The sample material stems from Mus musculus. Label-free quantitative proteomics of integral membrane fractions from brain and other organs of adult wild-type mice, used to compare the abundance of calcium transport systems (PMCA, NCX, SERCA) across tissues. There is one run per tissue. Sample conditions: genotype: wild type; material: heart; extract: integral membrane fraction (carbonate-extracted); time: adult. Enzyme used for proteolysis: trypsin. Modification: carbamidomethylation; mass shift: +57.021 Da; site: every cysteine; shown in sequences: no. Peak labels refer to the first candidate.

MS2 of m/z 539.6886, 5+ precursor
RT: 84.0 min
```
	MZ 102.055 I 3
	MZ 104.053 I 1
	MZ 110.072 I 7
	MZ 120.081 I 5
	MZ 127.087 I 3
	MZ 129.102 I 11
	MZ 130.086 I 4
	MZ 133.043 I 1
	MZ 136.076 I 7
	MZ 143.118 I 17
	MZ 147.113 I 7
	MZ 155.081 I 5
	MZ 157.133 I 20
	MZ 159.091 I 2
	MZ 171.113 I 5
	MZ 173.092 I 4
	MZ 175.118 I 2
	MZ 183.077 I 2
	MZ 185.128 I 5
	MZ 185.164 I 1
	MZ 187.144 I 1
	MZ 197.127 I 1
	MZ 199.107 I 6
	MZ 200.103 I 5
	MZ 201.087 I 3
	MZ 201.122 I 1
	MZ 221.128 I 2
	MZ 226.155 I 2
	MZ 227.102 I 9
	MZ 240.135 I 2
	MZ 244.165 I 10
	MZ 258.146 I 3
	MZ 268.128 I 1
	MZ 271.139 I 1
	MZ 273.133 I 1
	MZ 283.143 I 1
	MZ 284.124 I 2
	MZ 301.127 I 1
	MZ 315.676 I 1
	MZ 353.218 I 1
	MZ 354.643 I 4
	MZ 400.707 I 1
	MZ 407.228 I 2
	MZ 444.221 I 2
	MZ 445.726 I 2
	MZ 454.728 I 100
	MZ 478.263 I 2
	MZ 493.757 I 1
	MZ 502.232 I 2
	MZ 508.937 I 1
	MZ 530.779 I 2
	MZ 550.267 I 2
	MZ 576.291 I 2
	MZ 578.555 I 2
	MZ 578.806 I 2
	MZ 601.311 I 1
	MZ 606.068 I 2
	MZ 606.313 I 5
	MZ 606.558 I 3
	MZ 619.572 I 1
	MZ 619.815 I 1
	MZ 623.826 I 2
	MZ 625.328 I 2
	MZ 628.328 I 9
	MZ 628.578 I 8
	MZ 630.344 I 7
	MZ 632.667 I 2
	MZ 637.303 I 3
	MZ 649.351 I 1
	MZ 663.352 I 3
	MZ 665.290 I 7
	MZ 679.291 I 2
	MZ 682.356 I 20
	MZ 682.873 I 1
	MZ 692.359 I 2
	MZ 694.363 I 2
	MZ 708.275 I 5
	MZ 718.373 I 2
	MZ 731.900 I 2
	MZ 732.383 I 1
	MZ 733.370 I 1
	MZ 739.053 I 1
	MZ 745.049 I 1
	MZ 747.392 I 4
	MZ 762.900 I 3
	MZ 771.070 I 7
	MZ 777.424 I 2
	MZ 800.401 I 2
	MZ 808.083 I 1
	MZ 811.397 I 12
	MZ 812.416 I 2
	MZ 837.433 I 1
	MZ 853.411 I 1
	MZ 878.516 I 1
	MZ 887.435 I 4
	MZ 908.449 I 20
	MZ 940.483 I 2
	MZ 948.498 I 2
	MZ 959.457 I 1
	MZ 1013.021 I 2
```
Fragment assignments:
* 102.055 = Imm-E
* 104.053 = Imm-M
* 110.072 = Imm-H
* 120.081 = Imm-F
* 129.102 = y1-18
* 130.086 = y1-17
* 147.113 = y1
* 157.133 = a2
* 185.128 = b2
* 400.707 = y7^2
* 444.221 = y8^2
* 493.757 = y9^2
* 550.267 = y5
* 632.667 = y17^3
* 663.352 = y6
* 692.359 = y12^2
* 718.373 = y19^3
* 747.392 = y20^3
* 771.070 = y21^3
* 777.424 = b22^3
* 800.401 = y7
* 837.433 = y23^3
* 887.435 = y8
* 948.498 = y17^2
* 1013.021 = y18^2
Peptide candidates: {"AIAQASKEAGVERFIHVSHLNASMK": "very high"}
Modifications: none; Formula: C117H192N36O35S; Calculated mass: 2693.4072 Da; Error: -0.2 ppm; Matched intensity: 22%; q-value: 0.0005; Source protein: NADH dehydrogenase [ubiquinone] 1 alpha subcomplex subunit 9, mitochondrial (Ndufa9, Q9DC69); Stretches of unproven order: A1-I2, A3-Q4, A9-R13, F14-H16, N21-A22, S23-M24